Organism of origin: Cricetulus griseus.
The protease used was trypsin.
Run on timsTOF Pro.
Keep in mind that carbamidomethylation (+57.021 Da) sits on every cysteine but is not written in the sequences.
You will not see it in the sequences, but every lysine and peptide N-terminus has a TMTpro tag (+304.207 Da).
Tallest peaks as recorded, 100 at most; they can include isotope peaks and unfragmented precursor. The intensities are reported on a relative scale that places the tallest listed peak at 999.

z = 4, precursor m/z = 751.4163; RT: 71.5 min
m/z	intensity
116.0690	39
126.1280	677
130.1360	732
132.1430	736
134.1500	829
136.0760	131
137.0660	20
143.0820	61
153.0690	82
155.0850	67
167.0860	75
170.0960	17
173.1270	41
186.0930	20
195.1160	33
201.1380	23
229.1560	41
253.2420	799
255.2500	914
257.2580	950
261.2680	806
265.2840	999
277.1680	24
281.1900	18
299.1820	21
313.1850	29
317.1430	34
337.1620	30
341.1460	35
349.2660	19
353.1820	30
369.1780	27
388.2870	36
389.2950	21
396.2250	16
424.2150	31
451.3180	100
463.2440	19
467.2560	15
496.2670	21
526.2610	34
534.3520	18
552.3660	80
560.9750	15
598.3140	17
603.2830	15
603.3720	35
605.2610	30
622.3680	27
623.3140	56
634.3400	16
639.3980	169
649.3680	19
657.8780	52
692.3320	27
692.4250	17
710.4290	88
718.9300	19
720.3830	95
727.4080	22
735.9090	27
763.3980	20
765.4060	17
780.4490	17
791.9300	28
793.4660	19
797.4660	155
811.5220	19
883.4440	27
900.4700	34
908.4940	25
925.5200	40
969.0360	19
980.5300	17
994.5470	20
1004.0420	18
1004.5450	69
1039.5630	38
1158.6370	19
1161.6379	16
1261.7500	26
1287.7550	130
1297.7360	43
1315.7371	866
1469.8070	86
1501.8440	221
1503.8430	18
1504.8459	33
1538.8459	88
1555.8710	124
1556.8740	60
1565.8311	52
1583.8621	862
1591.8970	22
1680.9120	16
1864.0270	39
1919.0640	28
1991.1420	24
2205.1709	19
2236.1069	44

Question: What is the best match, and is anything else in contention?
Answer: TGQEYKPGNPPSAAAQSASTK
Posterior probability: 0.99

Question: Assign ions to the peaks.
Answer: y_1 at 451.3180 | y_2 at 552.3660 | y_3 at 639.3980 | y_4 at 710.4290 | y_5 at 797.4660 | y_6 at 925.5200 | b_4 at 720.3830 | b_5 at 883.4440 | b_6 at 1315.7371 | b_8 at 1469.8070 | b_9 at 1583.8621 | b_14 2+ at 1004.0420 | b_15 2+ at 1039.5630 | y_2-H2O at 534.3520 | y_3-NH3 at 622.3680 | y_4-H2O at 692.4250 | y_6-NH3 at 908.4940 | b_6-H2O at 1297.7360 | b_6-H2O 2+ at 649.3680 | a_6 at 1287.7550 | a_9 at 1555.8710 | int. PPSA at 353.1820 | int. PPSAA at 424.2150 | int. PSAAAQ at 526.2610 | imm(Y) at 136.0760 | tag reporter at 126.1280 | tag reporter at 130.1360 | tag reporter at 132.1430 | tag reporter at 134.1500 | a_9 isotope at 1556.8740

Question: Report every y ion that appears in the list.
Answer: y1, y2, y3, y4, y5 and y6.

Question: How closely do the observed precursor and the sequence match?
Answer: The calculated m/z comes out at 751.4145, for an error of +2.3 ppm.

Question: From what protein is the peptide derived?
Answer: Bifunctional glutamate/proline--tRNA ligase (EPRS1, Q7SIA2), residues 794 to 814; it is shared, with other genes numbering 1.

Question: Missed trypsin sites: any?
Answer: No.